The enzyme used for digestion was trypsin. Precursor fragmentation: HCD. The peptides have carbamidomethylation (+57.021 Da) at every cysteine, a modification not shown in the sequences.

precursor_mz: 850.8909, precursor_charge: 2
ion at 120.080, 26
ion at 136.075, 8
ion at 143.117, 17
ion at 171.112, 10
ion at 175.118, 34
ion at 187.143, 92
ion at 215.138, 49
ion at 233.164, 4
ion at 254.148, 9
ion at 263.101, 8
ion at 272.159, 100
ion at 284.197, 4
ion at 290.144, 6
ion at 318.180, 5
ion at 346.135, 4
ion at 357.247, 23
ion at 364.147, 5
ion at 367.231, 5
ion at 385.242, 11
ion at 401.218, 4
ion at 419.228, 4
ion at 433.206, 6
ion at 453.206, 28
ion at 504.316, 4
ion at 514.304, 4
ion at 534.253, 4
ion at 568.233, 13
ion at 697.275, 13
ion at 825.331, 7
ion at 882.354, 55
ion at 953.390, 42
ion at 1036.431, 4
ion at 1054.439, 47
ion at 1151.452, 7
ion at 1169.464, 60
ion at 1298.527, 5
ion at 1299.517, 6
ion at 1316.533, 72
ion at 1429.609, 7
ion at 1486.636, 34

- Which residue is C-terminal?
  Arginine (R)

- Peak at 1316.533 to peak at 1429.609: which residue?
  The spacing of 113.076 matches leucine or isoleucine (L/I), whose residue mass is 113.084.

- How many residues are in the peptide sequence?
  Number of residues: 15.

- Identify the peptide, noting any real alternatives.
  TLGLFDTAGQEDYDR, very high, 99%

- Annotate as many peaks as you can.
  - imm. F, 120.080
- imm. Y, 136.075
- int. LG-28, 143.117
- int. LG, 171.112
- y(1), 175.118
- a(2), 187.143
- b(2), 215.138
- b(3)-18, 254.148
- int. FD, 263.101
- b(3), 272.159
- int. LGL, 284.197
- y(2), 290.144
- int. GLF, 318.180
- int. FDT-18, 346.135
- a(4), 357.247
- int. FDT, 364.147
- b(4)-18, 367.231
- b(4), 385.242
- int. GLFD, 433.206
- y(3), 453.206
- b(5)-18, 514.304
- y(4), 568.233
- y(5), 697.275
- y(6), 825.331
- y(7), 882.354
- y(8), 953.390
- y(9)-18, 1036.431
- y(9), 1054.439
- y(10)-18, 1151.452
- y(10), 1169.464
- y(11)-18, 1298.527
- y(11), 1316.533
- y(12), 1429.609
- y(13), 1486.636

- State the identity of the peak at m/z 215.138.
  The peak at m/z 215.138 is b(2): the first 2 residues (TL), charge 1+.

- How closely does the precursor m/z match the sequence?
  The calculated m/z equals 850.8917; accordingly, the error equals -1.0 ppm.